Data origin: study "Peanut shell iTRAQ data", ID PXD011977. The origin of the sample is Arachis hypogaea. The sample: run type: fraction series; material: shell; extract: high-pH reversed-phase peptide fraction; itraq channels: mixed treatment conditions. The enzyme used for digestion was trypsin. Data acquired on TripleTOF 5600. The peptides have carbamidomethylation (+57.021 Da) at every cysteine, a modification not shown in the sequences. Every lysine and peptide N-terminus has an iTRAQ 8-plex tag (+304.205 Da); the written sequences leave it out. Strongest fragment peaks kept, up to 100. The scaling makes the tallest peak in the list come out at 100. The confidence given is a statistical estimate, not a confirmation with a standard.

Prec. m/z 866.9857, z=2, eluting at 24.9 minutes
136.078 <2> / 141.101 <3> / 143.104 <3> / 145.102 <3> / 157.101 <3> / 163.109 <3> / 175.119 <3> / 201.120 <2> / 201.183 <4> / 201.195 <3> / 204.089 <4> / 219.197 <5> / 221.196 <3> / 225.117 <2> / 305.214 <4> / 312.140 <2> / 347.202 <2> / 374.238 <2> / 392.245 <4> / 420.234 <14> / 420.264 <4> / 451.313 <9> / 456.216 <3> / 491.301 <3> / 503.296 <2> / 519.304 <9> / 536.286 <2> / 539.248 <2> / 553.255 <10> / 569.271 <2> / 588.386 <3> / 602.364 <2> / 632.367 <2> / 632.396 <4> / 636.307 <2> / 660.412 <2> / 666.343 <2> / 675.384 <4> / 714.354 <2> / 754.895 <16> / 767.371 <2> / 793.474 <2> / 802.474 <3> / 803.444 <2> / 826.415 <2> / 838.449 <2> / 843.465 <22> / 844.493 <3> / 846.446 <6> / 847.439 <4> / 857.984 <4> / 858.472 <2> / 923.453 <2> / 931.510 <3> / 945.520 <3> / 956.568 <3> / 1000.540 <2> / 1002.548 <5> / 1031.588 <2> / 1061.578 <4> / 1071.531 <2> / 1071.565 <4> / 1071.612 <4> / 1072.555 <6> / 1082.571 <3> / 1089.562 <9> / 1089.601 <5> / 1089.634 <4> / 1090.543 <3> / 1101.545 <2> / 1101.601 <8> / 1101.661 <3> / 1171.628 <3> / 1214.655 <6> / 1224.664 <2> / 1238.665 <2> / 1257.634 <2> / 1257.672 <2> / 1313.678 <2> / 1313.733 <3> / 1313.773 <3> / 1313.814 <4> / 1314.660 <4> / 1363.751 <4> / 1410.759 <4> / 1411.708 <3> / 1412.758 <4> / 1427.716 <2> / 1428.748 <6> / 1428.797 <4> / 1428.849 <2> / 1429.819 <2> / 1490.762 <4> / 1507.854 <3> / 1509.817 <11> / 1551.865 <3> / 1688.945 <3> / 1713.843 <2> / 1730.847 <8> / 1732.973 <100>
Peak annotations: 175.12 [y1]; 503.30 [y4]; 602.36 [y5]; 802.47 [y7]; 1101.60 [y10]; 1313.77 [y12]; 420.23 [b1]; 519.30 [b2]; 632.40 [b3]; 803.44 [b5]; 931.51 [b6]; 1000.54 [b7-H2O]; 1428.75 [b11-NH3]; 392.25 [a1]; 857.98 [prec-H2O^2]; 858.47 [prec-NH3^2]; 305.21 [cleaved tag]
Candidates:
#1 DVIGNQSLVSQLR (90%)
Monoisotopic mass: 1731.9786 Da; Precursor error: -12.5 ppm; Stretches of unproven order: G4-N5, S7-L8, S10-L12